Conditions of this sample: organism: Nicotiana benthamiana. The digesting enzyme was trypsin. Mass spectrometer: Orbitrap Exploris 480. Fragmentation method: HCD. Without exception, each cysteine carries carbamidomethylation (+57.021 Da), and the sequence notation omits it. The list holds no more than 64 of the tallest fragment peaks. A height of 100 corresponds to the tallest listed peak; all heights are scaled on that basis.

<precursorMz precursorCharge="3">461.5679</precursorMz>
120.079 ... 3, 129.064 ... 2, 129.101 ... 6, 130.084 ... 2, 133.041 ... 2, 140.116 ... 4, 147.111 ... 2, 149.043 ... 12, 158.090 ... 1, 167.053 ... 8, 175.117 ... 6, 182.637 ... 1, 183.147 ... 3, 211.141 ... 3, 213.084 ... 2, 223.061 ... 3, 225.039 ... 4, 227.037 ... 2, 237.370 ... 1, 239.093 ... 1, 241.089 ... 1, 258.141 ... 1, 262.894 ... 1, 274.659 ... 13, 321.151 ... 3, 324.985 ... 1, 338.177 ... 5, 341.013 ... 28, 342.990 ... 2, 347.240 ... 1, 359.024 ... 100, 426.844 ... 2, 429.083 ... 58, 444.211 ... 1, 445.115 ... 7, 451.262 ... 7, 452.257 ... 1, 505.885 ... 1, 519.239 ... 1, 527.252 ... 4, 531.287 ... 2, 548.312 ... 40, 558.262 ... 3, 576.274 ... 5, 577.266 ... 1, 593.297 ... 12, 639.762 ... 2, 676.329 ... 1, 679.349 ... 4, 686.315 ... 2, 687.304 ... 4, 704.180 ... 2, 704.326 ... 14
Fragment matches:
175.117: y1 +R
338.177: y2 +Y
451.262: y3 +L
548.312: y4 +P
274.659: y4++
679.349: y5 +M
576.274: b6
704.326: b7 +Q
158.090: y1-NH3
321.151: y2-NH3
531.287: y4-NH3
558.262: b6-H2O
686.315: b7-H2O
687.304: b7-NH3
676.329: a7
120.079: immonium F
Proposed peptide: KGFEGGQMPLYR
Estimated confidence: 0.99
PTMs: none | Theoretical neutral mass: 1381.6813 Da | Share of listed intensity explained: 29% | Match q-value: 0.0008 | Measured neutral mass: 1381.682 Da | Stretches of unproven order: K1-G6